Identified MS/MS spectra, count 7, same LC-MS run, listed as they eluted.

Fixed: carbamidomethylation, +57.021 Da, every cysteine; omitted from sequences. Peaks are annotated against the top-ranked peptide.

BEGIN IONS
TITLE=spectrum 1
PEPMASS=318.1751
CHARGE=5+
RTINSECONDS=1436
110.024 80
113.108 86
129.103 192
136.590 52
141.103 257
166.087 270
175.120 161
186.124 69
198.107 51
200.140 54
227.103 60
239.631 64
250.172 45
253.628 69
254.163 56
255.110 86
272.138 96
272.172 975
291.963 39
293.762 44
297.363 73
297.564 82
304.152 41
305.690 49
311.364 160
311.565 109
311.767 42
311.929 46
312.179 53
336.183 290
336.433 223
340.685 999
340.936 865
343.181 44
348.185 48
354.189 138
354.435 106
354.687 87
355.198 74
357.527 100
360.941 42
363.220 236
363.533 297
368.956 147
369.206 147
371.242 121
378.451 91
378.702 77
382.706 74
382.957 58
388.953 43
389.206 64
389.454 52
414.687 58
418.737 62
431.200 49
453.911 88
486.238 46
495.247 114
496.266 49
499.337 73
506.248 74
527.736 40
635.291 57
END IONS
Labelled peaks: y2^2 = 136.59, y1 = 175.12, y3^2 = 186.12, a2 = 200.14, y4^2 = 250.17, y2-H2O = 254.16, y2 = 272.17, y5-H2O^2 = 305.69, internal PEK = 355.20, y6^2 = 363.22, y9^3 = 363.53, y3 = 371.24, y7-H2O^2 = 418.74, y11^3 = 453.91, y8^2 = 496.27, y4 = 499.34, internal DRPH = 506.25
Top hit: NLDRPHEPEKVPR
Est. probability: 99%

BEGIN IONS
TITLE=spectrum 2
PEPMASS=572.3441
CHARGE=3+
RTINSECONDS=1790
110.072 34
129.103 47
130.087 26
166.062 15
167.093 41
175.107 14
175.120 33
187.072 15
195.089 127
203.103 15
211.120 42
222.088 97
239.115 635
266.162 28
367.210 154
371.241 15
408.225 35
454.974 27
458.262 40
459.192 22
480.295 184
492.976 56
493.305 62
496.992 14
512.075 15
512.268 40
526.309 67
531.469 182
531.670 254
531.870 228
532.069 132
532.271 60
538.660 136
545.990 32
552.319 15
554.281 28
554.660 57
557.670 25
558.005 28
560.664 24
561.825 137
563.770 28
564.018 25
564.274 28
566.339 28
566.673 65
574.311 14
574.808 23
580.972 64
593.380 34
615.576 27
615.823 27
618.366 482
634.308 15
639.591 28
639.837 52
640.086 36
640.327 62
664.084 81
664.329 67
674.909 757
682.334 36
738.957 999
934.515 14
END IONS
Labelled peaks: immonium H = 110.07, y1 = 175.12, a2 = 211.12, b2 = 239.12, internal HK = 266.16, b3 = 367.21, y3 = 371.24, b4 = 480.30, y13^3 = 492.98, y9^2 = 526.31, y14^3 = 538.66, y10^2 = 561.83, p-H2O^3 = 566.34, b5 = 593.38, y11^2 = 618.37, y12^2 = 674.91, y13^2 = 738.96
Top hit: THKIIAPANLERPVR
Est. probability: 99%

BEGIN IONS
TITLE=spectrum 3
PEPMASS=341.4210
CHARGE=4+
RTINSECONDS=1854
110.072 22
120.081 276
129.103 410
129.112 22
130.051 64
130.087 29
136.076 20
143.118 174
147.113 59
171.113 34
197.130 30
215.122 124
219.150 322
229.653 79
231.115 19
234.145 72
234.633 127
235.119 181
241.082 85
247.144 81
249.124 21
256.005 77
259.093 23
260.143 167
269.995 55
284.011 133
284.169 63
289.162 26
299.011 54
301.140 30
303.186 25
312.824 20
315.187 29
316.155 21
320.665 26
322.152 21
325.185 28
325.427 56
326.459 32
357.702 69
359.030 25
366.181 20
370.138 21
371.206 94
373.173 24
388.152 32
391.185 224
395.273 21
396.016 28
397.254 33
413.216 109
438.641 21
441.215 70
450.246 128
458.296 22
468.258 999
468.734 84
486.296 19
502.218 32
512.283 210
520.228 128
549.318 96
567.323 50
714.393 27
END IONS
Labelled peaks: immonium H = 110.07, immonium F = 120.08, y1-H2O = 129.10, y1-NH3 = 130.09, y1 = 147.11, internal VP = 197.13, internal FV-CO = 219.15, y2 = 234.15, y4^2 = 234.63, internal PH = 235.12, internal EE-H2O = 241.08, internal FV = 247.14, internal EE = 259.09, b2 = 260.14, y5^2 = 284.17, internal PHS = 322.15, y6^2 = 357.70, y3 = 371.21, b3-H2O = 373.17, b3 = 391.19, y7-H2O^2 = 413.22, y4-H2O = 450.25, y4 = 468.26, b4-H2O = 502.22, b4 = 520.23, y5-H2O = 549.32, y5 = 567.32, y6 = 714.39
Top hit: KMMEEFVPHSK
Est. probability: 99%

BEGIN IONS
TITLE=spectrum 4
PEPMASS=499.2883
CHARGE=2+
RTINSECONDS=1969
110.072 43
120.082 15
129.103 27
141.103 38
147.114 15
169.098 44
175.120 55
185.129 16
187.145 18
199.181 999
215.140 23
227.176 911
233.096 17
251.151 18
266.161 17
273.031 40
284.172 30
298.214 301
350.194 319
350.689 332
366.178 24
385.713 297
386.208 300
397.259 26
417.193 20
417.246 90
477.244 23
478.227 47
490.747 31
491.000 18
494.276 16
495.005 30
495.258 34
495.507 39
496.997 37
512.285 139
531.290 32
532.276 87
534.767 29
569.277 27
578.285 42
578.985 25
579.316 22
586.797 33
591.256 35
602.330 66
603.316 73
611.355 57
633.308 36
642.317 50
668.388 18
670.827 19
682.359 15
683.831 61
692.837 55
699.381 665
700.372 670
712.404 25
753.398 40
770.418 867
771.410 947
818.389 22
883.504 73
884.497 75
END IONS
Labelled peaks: internal AP-CO = 141.10, internal AP = 169.10, y1 = 175.12, internal IA = 185.13, a2 = 199.18, b2 = 227.18, b3 = 298.21, y6^2 = 350.69, y7^2 = 386.21, y3 = 417.25, y4 = 532.28, y5 = 603.32, y6-H2O = 682.36, y6 = 700.37, y7-H2O = 753.40, y7 = 771.41, y8 = 884.50
Top hit: IIAPAN[+0.9840]LER
Est. probability: 99%
Apparently also in the isolation window: RMESSINHISQTVDIHK, charge 4, m/z 499.51; its peaks: y1 = 147.11, y2 = 284.17, y3 = 397.26, b3 = 417.19, y4 = 512.29, y5 = 611.36, y6 = 712.40, b7 = 818.39

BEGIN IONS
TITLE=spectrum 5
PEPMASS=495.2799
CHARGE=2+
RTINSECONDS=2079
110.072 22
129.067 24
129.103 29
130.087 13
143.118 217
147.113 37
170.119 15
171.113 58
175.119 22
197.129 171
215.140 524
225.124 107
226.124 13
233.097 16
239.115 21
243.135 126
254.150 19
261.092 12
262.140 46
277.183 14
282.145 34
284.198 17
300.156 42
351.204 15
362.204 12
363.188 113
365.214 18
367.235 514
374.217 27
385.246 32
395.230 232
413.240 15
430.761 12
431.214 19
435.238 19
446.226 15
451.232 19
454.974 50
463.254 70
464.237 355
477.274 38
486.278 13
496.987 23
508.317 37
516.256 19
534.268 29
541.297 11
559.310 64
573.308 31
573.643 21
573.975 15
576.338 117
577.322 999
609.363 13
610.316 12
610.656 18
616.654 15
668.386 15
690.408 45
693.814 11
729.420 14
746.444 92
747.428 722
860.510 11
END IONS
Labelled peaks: y1-H2O = 129.10, y1-NH3 = 130.09, internal IG-CO = 143.12, y1 = 147.11, internal IG = 171.11, a2 = 215.14, b2-H2O = 225.12, b2 = 243.14, y2 = 262.14, b3-H2O = 282.15, internal IGI = 284.20, b3 = 300.16, y3 = 363.19, y7-H2O^2 = 365.21, y7^2 = 374.22, a4 = 385.25, b4-H2O = 395.23, b4 = 413.24, y8^2 = 430.76, internal LTTN[+0.9840] = 431.21, y4-H2O = 446.23, y4 = 464.24, p-H2O^2 = 486.28, b5-H2O = 508.32, y5-H2O = 559.31, y5 = 577.32, b6-H2O = 609.36, y6 = 690.41, y7-H2O = 729.42, y7 = 747.43, y8 = 860.51
Top hit: EIGILTTN[+0.9840]K
Est. probability: 99%

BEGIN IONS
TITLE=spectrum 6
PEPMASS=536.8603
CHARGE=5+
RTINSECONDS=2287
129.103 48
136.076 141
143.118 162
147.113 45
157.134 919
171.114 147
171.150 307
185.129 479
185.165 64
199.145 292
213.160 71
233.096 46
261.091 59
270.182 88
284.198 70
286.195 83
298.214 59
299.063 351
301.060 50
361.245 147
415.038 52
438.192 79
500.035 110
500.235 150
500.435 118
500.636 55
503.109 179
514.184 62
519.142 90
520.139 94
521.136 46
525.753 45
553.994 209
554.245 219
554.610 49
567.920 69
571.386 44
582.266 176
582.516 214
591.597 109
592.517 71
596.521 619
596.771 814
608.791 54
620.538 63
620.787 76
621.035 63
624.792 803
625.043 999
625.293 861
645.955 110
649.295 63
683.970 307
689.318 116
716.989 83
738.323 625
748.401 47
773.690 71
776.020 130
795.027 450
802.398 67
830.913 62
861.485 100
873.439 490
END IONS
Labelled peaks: immonium Y = 136.08, a2 = 157.13, b2 = 185.13, internal IIG = 284.20, b3 = 298.21, y21^5 = 500.04, y21^5 isotope = 500.24, y21^5 2nd isotope = 500.44, y21^5 3rd isotope = 500.64, y9^2 = 525.75, y14^3 = 567.92, y15^3 = 591.60, y16^3 = 645.96, y17^3 = 683.97, y18^3 = 738.32, y19^3 = 776.02, y20^3 = 795.03
Top hit: AIIGLYNYAHEM[+15.9949]THGASDREYPR
Est. probability: 90%

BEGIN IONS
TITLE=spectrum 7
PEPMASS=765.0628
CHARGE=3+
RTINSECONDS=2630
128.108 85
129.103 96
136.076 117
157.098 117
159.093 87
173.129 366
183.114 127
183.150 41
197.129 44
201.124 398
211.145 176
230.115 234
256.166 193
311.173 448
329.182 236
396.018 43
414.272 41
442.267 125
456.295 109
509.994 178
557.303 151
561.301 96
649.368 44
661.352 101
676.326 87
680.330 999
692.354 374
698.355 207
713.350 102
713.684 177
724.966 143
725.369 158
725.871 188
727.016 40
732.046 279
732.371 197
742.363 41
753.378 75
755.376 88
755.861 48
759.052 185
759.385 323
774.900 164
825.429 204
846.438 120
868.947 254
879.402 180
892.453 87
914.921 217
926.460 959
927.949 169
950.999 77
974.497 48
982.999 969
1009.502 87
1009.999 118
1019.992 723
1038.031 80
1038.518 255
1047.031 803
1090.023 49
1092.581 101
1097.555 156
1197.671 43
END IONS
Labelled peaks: y1-H2O = 129.10, a2 = 173.13, b2-H2O = 183.11, b2 = 201.12, internal TQ = 230.12, b3-H2O = 311.17, b3 = 329.18, a4 = 414.27, b4 = 442.27, b5 = 557.30, y5 = 649.37, y18^3 = 698.36, y12^2 = 725.37, y12^2 isotope = 725.87, p-H2O^3 = 759.05, p-NH3^3 = 759.39, y13^2 = 774.90, y14^2 = 825.43, y15^2 = 868.95, y7 = 892.45, y16^2 = 926.46, y17-CH4SO^2 = 951.00, y17-NH3^2 = 974.50, y17^2 = 983.00, y18-H2O^2 = 1038.03, y18-NH3^2 = 1038.52, y18^2 = 1047.03, y9 = 1092.58, y19^2 = 1097.56
Top hit: VTQLDSTVEEVSLQDINM[+15.9949]KK
Est. probability: 99%

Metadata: Species sampled: Homo sapiens. Digestion enzyme: trypsin. Note that fragmentation was by HCD.